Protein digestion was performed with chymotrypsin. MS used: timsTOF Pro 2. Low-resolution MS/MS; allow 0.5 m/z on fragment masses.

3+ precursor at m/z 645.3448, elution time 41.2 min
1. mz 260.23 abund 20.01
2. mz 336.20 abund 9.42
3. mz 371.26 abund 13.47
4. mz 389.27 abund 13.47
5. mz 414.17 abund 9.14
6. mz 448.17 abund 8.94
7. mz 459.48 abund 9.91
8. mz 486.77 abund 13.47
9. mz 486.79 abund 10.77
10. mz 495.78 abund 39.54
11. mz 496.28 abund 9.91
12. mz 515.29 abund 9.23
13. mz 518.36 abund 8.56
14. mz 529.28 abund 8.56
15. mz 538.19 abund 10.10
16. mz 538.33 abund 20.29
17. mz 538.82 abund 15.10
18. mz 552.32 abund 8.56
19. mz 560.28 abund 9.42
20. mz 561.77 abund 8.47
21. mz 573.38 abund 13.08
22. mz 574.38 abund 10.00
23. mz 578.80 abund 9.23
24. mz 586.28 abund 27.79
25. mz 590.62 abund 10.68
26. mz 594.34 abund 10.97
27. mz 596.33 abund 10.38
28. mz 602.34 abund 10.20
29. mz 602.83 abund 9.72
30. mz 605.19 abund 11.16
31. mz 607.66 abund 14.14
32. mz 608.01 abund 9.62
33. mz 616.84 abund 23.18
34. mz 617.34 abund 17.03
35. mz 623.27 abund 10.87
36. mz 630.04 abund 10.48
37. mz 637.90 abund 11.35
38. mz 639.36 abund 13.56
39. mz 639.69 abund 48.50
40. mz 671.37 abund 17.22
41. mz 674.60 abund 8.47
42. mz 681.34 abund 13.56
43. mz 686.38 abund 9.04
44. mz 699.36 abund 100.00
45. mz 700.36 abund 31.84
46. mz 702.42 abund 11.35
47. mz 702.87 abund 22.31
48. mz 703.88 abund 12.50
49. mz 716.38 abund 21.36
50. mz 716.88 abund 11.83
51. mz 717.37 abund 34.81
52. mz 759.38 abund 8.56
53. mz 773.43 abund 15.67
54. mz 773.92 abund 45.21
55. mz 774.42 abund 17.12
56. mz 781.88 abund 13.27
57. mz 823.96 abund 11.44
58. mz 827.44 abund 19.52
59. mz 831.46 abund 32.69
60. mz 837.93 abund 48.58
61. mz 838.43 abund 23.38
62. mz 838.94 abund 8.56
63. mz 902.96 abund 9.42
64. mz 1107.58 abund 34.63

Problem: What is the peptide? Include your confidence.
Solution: REENGLKYIEEAIEKL
Match confidence: 99%
Not ruled out: none found

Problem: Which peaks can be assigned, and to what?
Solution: 260.23 y2, 371.26 y3-H2O, 389.27 y3, 486.77 b8-H2O^2, 495.78 b8^2, 529.28 b4, 552.32 b9^2, 573.38 y5, 586.28 b5, 608.01 b10-H2O^2, 616.84 b10^2, 639.69 precursor-H2O^3, 671.37 a6, 681.34 b11^2 or b6-H2O, 699.36 b6, 700.36 b6 isotope, 702.42 y6, 716.88 b12^2, 773.43 b13^2, 827.44 b7, 831.46 y7, 837.93 b14^2, 1107.58 y9